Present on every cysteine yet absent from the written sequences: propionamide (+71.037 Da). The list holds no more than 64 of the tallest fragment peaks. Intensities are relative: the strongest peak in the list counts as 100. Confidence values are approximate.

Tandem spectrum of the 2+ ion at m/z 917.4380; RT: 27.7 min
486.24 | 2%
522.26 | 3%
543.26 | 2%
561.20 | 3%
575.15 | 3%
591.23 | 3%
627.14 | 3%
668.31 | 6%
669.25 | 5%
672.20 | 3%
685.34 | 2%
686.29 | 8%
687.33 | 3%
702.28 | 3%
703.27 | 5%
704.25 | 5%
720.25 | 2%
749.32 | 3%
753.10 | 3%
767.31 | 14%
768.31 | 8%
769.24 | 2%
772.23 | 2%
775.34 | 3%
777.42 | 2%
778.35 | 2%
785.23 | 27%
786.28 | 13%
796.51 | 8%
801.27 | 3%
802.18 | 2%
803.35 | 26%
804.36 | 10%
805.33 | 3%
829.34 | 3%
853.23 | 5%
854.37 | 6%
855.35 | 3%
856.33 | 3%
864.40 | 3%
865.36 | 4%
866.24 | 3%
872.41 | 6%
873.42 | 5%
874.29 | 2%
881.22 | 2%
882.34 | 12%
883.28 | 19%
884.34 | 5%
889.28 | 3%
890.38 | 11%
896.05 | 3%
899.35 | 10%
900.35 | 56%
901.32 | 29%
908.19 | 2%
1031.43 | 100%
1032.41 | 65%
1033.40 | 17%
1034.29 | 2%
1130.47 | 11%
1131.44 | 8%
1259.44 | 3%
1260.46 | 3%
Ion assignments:
703.27  y6
1031.43  y9 +PGC
1130.47  y10 +V
704.25  b7
803.35  b8 +V
900.35  b9 +P
1131.44  b11 +GC
685.34  y6-H2O
785.23  b8-H2O
882.34  b9-H2O
775.34  a8
872.41  a9
686.29  y6-NH3 or b7-H2O
786.28  b8-H2O 13C
804.36  b8 13C
901.32  b9 13C
1032.41  y9 13C
Candidate sequences: {"ELSSGTEVPGCQEGLTR": "99%"}
Chemical formula: C74H124N22O30S
Calculated monoisotopic mass: 1832.8574 Da
Error: +2.2 ppm
Cleavages seen: 4 of 16
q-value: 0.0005
From protein: E3 ubiquitin-protein ligase BRE1B (Rnf40, Q3U319)
Residues: 117-133
Measured neutral mass: 1832.861 Da
Order taken from the database: E1-E7, G10-C11, Q12-R17

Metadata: The sample comes from Mus musculus. The study asks how Xist RNA repeat regions recruit Polycomb complexes during the start of X-chromosome loss of activity, using Xist-inducible mutants in male mouse embryonic stem cells. ChIRP-MS captured the proteins bound to full-length Xist and to Xist lacking the B and C repeats after doxycycline induction at day 3 of differentiation, with uninduced full-length cells as the negative control. Only one run, the ΔB+C induced sample, is deposited here. Digestion of the proteins employed trypsin. Measurements were performed with LTQ Orbitrap Velos as the instrument. The fragment scans are low resolution (about ±0.5 m/z).